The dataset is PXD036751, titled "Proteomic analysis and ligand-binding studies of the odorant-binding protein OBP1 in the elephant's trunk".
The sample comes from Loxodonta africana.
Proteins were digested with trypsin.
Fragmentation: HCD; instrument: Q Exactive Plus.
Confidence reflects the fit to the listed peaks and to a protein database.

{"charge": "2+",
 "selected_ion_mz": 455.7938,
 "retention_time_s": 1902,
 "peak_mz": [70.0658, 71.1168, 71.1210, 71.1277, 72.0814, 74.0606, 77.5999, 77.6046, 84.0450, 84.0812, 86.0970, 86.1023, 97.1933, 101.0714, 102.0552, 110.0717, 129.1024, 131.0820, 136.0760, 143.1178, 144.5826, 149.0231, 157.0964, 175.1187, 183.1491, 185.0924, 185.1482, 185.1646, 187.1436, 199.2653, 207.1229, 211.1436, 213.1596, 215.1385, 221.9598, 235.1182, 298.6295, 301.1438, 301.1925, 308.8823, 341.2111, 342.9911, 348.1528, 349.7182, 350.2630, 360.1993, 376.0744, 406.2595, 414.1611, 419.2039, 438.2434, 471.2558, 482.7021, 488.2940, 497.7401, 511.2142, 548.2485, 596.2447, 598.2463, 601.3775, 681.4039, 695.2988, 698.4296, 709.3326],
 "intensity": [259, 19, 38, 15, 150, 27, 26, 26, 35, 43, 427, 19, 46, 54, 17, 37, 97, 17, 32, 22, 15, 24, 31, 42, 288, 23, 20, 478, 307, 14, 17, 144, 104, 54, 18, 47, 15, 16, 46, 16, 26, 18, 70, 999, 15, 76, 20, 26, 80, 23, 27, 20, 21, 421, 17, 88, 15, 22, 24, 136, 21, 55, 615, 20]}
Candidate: VIPIKANR
Chance of being right: 99%
Elemental formula: C41H75N13O10
Calculated monoisotopic mass: 909.5760 Da
Bond coverage: 6 of 7
Organism: Loxodonta africana
Specificity: one end was not made by the enzyme
Peaks accounted for:
175.1187 y(1)+ +R
360.1993 y(3)+ +AN
488.2940 y(4)+ +K
601.3775 y(5)+ +I
301.1925 y(5)++
698.4296 y(6)+ +P
349.7182 y(6)++
406.2595 y(7)++ +I
213.1596 b(2)+ +VI
681.4039 y(6)-NH3+
185.1646 a(2)+
183.1491 internal IP-CO
211.1436 internal IP
70.0658 Imm-P
72.0814 Imm-V
84.0812 Imm-K-NH3
86.0970 Imm-L/I